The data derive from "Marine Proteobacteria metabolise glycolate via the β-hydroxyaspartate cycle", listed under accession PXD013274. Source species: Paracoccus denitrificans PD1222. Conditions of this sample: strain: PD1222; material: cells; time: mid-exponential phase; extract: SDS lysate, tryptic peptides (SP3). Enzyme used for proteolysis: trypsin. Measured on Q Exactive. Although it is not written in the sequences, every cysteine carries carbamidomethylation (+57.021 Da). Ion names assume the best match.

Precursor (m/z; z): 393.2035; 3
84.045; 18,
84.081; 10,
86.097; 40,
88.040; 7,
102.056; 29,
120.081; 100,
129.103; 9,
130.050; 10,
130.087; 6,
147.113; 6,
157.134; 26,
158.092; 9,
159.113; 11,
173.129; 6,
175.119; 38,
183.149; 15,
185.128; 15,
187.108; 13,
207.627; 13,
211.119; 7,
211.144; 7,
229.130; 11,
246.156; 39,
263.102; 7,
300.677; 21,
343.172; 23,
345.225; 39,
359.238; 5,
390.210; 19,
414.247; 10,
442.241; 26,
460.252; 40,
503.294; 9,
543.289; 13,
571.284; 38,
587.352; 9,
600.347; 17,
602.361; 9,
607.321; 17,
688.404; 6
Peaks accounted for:
- Imm-E-H2O, 84.045
- Imm-D, 88.040
- Imm-E, 102.056
- Imm-F, 120.081
- y1-NH3, 158.092
- y1, 175.119
- b2-NH3, 211.119
- y2-NH3, 229.130
- y2, 246.156
- internal FD, 263.102
- b3, 343.172
- y3, 345.225
- a4, 414.247
- b4, 442.241
- y4, 460.252
- a5, 543.289
- b5, 571.284
- y5, 607.321
Call: ARDVEFDVAR (99%)
Error: -0.1 ppm; Backbone bonds with an ion: 7 of 9; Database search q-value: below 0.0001; Source protein: Adenylosuccinate lyase (Pden_4463, A1BAI3); Species: Paracoccus denitrificans; Observed mass: 1176.589 Da